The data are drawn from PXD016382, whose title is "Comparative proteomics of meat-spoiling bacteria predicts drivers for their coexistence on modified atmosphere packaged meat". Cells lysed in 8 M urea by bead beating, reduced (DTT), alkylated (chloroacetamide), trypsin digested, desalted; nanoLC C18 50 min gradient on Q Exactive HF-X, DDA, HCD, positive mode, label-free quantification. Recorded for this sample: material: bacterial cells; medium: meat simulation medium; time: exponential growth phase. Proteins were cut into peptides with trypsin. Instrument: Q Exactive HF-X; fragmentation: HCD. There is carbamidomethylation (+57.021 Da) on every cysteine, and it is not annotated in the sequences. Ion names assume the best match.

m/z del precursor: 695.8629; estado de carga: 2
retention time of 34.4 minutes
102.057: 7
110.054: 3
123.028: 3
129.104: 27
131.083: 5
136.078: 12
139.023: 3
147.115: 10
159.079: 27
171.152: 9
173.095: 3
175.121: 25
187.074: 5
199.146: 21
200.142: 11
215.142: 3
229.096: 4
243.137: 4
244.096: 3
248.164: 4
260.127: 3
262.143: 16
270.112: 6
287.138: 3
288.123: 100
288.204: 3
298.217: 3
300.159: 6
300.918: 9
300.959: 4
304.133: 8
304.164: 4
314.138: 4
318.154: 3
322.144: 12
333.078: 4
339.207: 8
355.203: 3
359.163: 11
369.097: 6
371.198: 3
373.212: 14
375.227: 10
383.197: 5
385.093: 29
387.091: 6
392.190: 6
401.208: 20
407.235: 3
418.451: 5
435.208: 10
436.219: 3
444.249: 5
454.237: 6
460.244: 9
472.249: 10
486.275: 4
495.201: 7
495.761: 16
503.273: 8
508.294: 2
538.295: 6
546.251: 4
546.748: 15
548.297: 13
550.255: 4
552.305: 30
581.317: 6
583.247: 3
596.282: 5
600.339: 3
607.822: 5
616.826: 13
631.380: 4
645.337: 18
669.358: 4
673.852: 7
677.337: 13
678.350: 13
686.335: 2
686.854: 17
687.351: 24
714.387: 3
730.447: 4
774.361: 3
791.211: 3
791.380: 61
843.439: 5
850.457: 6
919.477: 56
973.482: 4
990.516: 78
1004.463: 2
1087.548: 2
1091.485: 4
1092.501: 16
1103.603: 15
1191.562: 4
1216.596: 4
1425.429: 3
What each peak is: b3 = 288.123, y8 = 990.516, y6 = 791.380, y7 = 919.477, y9++ = 552.305, b2 = 159.079, y1 = 175.121, precursor-NH3++ = 687.351, b4 = 401.208, y11++ = 645.337, precursor-H2O++ = 686.854, y8++ = 495.761, y9 = 1103.603, a4 = 373.212, y4 = 548.297, y5 = 677.337, y10++ = 616.826, internal-AK = 200.142, y3 = 435.208, b5 = 472.249, y7++ = 460.244, E immonium = 102.057, internal-GEI = 300.159, b5-H2O = 454.237, b3-H2O = 270.112, b4-H2O = 383.197, b8 = 843.439, a5 = 444.249, y10-H2O++ = 607.822, internal-GE = 187.074, a2 = 131.083, internal-EI = 243.137, b11 = 1216.596, y8-NH3 = 973.482, y2 = 304.164, b6 = 600.339, internal-NE = 244.096, a3 = 260.127, b7 = 714.387, y2-NH3 = 287.138, internal-EI-CO = 215.142, internal-GEIA = 371.198, y6-NH3 = 774.361, b10 = 1087.548
Candidate: TGEIAKNELMER
P(correct): 0.99
Modifications: none
Molecular formula: C57H99N17O21S
Theoretical neutral mass: 1389.6922 Da
Precursor error: +13.7 ppm
Bond coverage: 11 of 11
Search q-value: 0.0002
Species: Carnobacterium maltaromaticum
Observed mass: 1389.711 Da
Residues the ladder does not order: none